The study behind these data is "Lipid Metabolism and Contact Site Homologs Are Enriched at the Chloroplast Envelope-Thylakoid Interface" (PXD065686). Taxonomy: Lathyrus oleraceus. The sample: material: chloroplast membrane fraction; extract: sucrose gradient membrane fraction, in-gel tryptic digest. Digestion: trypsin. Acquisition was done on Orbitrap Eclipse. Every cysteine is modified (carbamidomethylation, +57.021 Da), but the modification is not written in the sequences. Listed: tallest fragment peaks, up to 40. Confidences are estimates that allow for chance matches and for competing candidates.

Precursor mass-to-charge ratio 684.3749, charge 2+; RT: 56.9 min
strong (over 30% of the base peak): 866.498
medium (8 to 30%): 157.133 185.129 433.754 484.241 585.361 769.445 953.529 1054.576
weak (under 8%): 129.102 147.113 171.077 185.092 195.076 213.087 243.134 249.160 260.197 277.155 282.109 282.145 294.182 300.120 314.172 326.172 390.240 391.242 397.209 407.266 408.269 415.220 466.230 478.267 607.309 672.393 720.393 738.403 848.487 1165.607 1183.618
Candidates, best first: {"ALETSPPSPVELK": 0.99}
Calculated monoisotopic mass: 1366.7344 Da; Error: +0.6 ppm; Precursor neutral mass: 1366.735 Da; Stretches of unproven order: A1-L2, P9-E11
Peak assignments: 866.498 = y8 | 157.133 = a2 | 953.529 = y9 | 769.445 = y7 | 433.754 = y8++ | 1054.576 = y10 | 185.129 = b2 | 585.361 = y5 | 484.241 = b5-H2O | 607.309 = internal-PPSPVE | 314.172 = b3 | 1183.618 = y11 | 326.172 = internal-PVE | 672.393 = y6 | 848.487 = y8-H2O | 147.113 = y1 | 260.197 = y2 | 478.267 = internal-PPSPV | 397.209 = b4-H2O | 243.134 = internal-LE | 415.220 = b4 | 1165.607 = y11-H2O | 129.102 = y1-H2O | 185.092 = internal-SP | 282.145 = internal-SPP